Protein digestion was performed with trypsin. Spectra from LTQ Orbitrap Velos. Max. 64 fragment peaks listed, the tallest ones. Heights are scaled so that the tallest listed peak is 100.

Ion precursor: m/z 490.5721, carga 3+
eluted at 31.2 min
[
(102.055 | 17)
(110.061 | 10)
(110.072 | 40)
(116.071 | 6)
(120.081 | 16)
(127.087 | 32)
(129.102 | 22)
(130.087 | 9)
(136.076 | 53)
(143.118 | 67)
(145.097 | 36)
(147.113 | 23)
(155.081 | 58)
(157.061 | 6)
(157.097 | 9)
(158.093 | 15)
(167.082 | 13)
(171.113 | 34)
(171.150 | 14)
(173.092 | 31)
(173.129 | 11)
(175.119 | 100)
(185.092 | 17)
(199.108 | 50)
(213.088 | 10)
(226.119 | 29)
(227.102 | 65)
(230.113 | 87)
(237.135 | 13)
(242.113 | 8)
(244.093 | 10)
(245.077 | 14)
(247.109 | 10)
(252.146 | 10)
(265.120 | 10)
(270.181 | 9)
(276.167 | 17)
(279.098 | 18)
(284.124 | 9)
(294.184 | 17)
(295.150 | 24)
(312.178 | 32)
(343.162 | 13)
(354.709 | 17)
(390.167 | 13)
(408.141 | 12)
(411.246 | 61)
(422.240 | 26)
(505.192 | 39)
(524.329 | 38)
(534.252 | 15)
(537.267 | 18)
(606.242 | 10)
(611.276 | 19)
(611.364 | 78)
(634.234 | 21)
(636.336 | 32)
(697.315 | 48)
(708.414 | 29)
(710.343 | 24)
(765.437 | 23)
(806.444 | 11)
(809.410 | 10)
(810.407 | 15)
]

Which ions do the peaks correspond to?
y1 = 175.119, y2 = 312.178, y3 = 411.246, y4 = 524.329, y5 = 611.364, y6 = 708.414, y6^2+ = 354.709, y7 = 765.437, b2 = 227.102, b3 = 390.167, b4 = 505.192, b5 = 634.234, y1-17 = 158.093, y2-17 = 295.150, a2 = 199.108, a5 = 606.242, internal-GP-28 = 127.087, internal-GP = 155.081, internal-PS-28 = 157.097, internal-PS-18 = 167.082, internal-PS = 185.092, internal-AGP = 226.119, internal-VH = 237.135, internal-GPS = 242.113, internal-DE = 245.077, internal-YD = 279.098, internal-EYD = 408.141, imm E = 102.055, imm H = 110.072, imm Y = 136.076

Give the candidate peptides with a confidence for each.
PEYDEAGPSIVHR [very strong, 99%]